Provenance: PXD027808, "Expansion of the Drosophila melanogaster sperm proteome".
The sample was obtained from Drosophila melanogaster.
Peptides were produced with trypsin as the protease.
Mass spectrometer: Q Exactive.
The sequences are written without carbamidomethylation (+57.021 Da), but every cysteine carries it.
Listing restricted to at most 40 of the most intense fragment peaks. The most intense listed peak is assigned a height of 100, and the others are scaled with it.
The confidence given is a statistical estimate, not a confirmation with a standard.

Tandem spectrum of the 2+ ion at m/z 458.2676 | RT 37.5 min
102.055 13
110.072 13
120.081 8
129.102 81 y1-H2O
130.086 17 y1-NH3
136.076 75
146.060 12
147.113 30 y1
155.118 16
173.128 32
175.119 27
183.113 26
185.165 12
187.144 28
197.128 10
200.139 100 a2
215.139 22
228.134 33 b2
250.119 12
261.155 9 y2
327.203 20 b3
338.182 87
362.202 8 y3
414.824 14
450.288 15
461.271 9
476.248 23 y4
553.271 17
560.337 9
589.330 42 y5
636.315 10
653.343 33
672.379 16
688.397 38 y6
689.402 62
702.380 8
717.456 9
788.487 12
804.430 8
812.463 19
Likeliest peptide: NLVINTNK
Match confidence: 99%
Modified residues: none | Precursor mass error: +2.3 ppm | Order not shown by the fragments: N1-L2